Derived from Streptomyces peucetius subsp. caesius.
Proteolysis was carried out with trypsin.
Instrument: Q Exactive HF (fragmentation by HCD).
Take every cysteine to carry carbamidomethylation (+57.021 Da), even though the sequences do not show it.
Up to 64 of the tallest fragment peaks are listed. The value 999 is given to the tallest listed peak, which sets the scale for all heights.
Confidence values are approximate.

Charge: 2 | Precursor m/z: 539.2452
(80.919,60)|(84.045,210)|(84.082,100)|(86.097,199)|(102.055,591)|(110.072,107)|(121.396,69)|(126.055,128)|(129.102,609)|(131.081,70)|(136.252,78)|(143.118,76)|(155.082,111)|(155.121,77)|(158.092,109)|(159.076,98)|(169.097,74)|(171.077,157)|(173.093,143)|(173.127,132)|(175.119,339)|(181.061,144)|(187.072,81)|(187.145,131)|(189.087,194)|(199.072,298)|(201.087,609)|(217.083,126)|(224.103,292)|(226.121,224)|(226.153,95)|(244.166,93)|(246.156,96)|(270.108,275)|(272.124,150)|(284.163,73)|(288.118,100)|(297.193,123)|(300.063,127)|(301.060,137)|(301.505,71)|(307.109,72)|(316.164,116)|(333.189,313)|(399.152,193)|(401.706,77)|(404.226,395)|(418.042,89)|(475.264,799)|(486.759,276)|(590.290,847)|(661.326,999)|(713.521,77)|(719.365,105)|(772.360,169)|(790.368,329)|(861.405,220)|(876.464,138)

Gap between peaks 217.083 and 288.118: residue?
The two peaks differ by 71.035; this matches alanine (A), residue mass 71.037.

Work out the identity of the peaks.
661.326 -> y(7), 590.290 -> y(6), 475.264 -> y(5), 201.087 -> internal AE, 102.055 -> a(1), 404.226 -> y(4), 175.119 -> y(1), 790.368 -> y(8), 333.189 -> y(3), 199.072 -> b(2)-H2O, 270.108 -> b(3)-H2O, 861.405 -> y(9), 84.045 -> imm E-H2O, 189.087 -> a(2), 399.152 -> b(4)-H2O, 772.360 -> y(8)-H2O, 272.124 -> internal AEA, 173.093 -> internal AE-CO, 217.083 -> b(2), 316.164 -> y(3)-NH3, 158.092 -> y(1)-NH3, 288.118 -> b(3), 159.076 -> internal SA, 246.156 -> y(2), 187.072 -> internal AD, 131.081 -> internal SA-CO

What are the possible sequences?
  ESAEADAASAR (confident)

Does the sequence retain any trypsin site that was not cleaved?
None were missed.

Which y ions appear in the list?
y1, y2, y3, y4, y5, y6, y7, y8 and y9.